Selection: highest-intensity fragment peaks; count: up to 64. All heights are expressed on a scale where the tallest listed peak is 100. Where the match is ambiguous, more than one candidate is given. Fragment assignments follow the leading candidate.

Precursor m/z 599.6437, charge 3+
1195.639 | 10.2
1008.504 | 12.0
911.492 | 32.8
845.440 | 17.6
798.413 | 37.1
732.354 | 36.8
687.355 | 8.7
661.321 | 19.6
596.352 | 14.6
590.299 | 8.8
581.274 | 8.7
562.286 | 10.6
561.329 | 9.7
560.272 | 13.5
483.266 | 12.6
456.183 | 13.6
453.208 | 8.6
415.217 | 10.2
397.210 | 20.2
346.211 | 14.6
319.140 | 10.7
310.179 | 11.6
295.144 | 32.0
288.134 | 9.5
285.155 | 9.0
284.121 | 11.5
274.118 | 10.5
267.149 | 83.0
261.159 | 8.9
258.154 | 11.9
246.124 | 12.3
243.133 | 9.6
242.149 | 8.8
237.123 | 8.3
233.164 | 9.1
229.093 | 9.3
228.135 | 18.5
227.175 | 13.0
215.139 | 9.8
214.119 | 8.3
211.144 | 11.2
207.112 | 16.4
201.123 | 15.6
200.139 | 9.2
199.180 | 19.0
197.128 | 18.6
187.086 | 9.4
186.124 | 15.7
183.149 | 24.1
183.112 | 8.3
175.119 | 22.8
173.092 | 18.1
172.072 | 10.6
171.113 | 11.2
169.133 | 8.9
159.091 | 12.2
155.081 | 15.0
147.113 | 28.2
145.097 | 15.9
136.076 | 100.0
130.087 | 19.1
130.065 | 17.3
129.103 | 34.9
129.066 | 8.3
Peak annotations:
147.113 y1+
310.179 y2+
397.210 y3+
560.272 y4+
661.321 y5+
732.354 y6+
845.440 y7+
1008.504 y8+
173.092 b2+
415.217 b4+
562.286 b5+
129.103 y1-H2O+
130.087 y1-NH3+
155.081 b2-H2O+
284.121 b3-H2O+
145.097 a2+
136.076 Y immonium
Rank 1: ATELFVQYLATYSYK
Estimated probability: 99%
PTMs: none; Chemical formula: C86H125N17O25; Calculated mass: 1795.9033 Da; Explained intensity: 36%; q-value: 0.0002; Organism: Taeniopygia guttata; Measured neutral mass: 1795.909 Da

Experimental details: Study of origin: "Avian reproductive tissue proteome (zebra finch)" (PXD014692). Sample origin: Taeniopygia guttata. Conditions of this sample: run type: fraction series; extract: RIPA buffer protein extract, SDS-PAGE in-gel tryptic digest. The proteins underwent trypsin digestion. Setup: Q Exactive, HCD.